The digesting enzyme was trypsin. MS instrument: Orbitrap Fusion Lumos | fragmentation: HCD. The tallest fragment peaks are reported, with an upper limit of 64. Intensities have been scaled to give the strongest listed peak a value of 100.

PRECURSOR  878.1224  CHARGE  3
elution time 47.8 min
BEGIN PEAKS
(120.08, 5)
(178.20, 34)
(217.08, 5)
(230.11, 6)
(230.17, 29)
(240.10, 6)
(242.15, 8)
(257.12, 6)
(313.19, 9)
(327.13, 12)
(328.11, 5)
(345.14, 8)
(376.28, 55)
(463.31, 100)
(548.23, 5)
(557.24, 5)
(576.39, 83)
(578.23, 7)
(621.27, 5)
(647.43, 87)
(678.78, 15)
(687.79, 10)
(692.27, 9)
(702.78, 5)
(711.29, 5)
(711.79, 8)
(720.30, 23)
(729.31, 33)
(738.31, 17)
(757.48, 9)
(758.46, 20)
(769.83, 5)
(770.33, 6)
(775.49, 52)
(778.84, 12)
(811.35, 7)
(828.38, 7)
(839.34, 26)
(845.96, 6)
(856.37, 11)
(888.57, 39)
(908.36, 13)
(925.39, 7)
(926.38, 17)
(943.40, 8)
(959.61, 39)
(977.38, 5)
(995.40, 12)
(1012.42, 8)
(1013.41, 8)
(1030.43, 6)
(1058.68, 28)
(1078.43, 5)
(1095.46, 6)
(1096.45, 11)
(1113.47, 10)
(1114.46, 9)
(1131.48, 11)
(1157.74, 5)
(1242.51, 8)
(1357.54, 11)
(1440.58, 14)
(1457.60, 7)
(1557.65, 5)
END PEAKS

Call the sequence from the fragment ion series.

The precursor sits at m/z 878.1224 with charge 3+, so the neutral mass is 2631.345 Da.

Start at 19.018 (water plus a proton) and follow the y series from the C-terminus:
y1 376.28: +357.26 = K(+229.16)
y2 463.31: +87.03 = S
y3 576.39: +113.08 = L/I
y4 647.43: +71.04 = A
y5 775.49: +128.06 = Q
y6 888.57: +113.08 = L/I
y7 959.61: +71.04 = A
y8 1058.68: +99.07 = V
y9 1157.74: +99.06 = V
Going from the last y ion to the whole peptide (MH+): 1474.61 = unidentified residues

From the N-terminus, the b series, with one proton (1.007) as its origin:
b2 257.12: +256.11 = maybe Q + Q
b ion 856.37: +599.25 = unidentified residues
b ion 943.40: +87.03 = S
b ion 1030.43: +87.03 = S
b ion 1131.48: +101.05 = T

The complement of y 1157.74 lies 344.14 from b 1131.48: unidentified residues

What the steps support is [gap 256.11][gap 599.25]SST[gap 344.14]VVALQALSK(tmt); they leave the rest open. L = Leu or Ile.

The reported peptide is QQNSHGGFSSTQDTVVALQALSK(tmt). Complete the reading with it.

QQ accounts for the 256.11 gap (calc. 256.117).
NSHGGF accounts for the 599.25 gap (calc. 599.245).
QDT accounts for the 344.14 gap (calc. 344.133).
The whole peptide comes to 2631.346 Da, against 2631.345 measured.

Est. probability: 99%
Peak annotations:
m/z 463.31: y2
m/z 647.43: y4
m/z 576.39: y3
m/z 376.28: y1
m/z 775.49: y5
m/z 888.57: y6
m/z 959.61: y7
m/z 729.31: b14-H2O^2+
m/z 230.17: intact tag
m/z 1058.68: y8
m/z 839.34: b8-NH3
m/z 758.46: y5-NH3
m/z 738.31: b14^2+
m/z 926.38: b9-NH3
m/z 678.78: b13-H2O^2+
m/z 778.84: b15-H2O^2+
m/z 327.13: int. TQD-H2O
m/z 1357.54: b13-NH3
m/z 1131.48: b11
m/z 856.37: b8
m/z 1113.47: b11-H2O
m/z 687.79: b13^2+
m/z 1114.46: b11-NH3
m/z 313.19: int. ALQ
m/z 757.48: y5-H2O
m/z 692.27: b7-NH3
m/z 345.14: int. TQD
m/z 1012.42: b10-H2O
m/z 1013.41: b10-NH3
m/z 1242.51: b12-NH3
m/z 242.15: int. LQ
m/z 943.40: b9
m/z 578.23: b5-NH3
m/z 925.39: b9-H2O
m/z 828.38: b16-H2O^2+
m/z 1457.60: b14-H2O
m/z 1030.43: b10
m/z 230.11: int. TQ
m/z 257.12: b2
m/z 240.10: b2-NH3
m/z 217.08: int. DT
m/z 120.08: immonium F
m/z 621.27: b12-H2O^2+
m/z 1557.65: b15-NH3
m/z 1157.74: y9
m/z 557.24: b11-H2O^2+